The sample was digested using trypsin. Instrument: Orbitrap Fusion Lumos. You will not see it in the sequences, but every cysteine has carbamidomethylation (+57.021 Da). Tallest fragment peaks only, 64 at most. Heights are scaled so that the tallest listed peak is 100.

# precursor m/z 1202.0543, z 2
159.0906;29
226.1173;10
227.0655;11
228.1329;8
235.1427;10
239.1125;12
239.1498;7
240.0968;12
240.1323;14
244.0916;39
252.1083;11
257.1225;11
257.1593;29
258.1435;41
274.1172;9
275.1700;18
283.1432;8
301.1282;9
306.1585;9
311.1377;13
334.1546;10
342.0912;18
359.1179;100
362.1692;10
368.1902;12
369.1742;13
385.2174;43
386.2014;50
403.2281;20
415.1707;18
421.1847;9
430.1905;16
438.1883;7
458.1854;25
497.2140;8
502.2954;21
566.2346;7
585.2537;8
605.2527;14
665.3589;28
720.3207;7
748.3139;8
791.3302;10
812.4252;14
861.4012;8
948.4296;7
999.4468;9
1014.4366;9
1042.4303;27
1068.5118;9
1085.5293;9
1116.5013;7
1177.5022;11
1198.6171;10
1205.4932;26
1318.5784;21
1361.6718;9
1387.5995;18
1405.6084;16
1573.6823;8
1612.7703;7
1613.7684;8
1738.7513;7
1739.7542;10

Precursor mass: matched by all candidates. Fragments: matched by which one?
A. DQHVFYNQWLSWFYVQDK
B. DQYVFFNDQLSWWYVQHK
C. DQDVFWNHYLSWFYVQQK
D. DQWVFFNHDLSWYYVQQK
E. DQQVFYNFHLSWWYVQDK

C, DQDVFWNHYLSWFYVQQK.

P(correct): 99%
Interpreted peaks: {"275.17": "y2", "403.23": "y3", "502.30": "y4", "665.36": "y5", "812.43": "y6", "1085.53": "y8", "1198.62": "y9", "1361.67": "y10", "1612.77": "y12", "244.09": "b2", "359.12": "b3", "458.19": "b4", "605.25": "b5", "791.33": "b6", "1042.43": "b8", "1205.49": "b9", "1318.58": "b10", "1405.61": "b11", "1738.75": "b13", "257.16": "y2-H2O", "258.14": "y2-NH3", "385.22": "y3-H2O", "386.20": "y3-NH3", "1068.51": "y8-NH3", "227.07": "b2-NH3", "342.09": "b3-NH3", "1387.60": "b11-H2O", "1573.68": "b12-H2O", "430.19": "a4", "1014.44": "a8", "1177.50": "a9", "228.13": "internal VQ", "252.11": "internal NH", "257.12": "internal QQ", "274.12": "internal SW", "283.14": "internal FY-CO", "301.13": "internal WN", "306.16": "internal FW-CO", "311.14": "internal FY", "334.15": "internal FW", "362.17": "internal DVF", "415.17": "internal NHY", "421.18": "internal SWF", "438.19": "internal WNH", "497.21": "internal WFY", "585.25": "internal FWNH", "159.09": "Imm-W", "1613.77": "y12+i", "1739.75": "b13+i"}